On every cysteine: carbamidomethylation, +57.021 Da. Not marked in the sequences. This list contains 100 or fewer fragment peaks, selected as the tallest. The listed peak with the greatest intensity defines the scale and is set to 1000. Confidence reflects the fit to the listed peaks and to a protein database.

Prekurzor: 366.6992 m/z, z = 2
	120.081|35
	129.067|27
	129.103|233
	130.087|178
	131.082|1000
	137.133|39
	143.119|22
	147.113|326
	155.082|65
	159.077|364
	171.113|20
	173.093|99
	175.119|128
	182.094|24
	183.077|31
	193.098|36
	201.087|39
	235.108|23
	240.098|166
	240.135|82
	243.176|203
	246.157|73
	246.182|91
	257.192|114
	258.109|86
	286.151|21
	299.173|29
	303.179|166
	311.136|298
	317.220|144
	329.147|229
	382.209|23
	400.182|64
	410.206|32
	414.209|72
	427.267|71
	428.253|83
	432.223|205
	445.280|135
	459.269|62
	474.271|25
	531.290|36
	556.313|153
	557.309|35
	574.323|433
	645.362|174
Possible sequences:
- SAEQAVK | 99%
Elemental formula: C30H53N9O12
Backbone bonds with an ion: 6 of 6
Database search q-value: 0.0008
Precursor neutral mass: 731.384 Da
Order not shown by the fragments: none
Peak labels: 129.103 = y1-H2O, 130.087 = y1-NH3, 131.082 = a2, 143.119 = AV-CO internal, 147.113 = y1, 159.077 = b2, 171.113 = AV internal, 173.093 = AE-CO internal, 183.077 = AE-H2O internal, 201.087 = AE internal, 240.098 = EQ-H2O internal, 246.182 = y2, 258.109 = EQ internal, 299.173 = QAV internal, 311.136 = AEQ-H2O internal, 317.220 = y3, 329.147 = AEQ internal, 400.182 = AEQA internal, 427.267 = y4-H2O, 428.253 = y4-NH3, 445.280 = y4, 556.313 = y5-H2O, 574.323 = y5, 645.362 = y6

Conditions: The sample was sourced from Arabidopsis thaliana. Sample details: strain: Col-0; genotype: wild type; material: seedlings (cotyledons); treatment: none (no lincomycin); time: 6 days after sowing; extract: soluble protein fraction. The digestion used trypsin. Instrument: Q Exactive.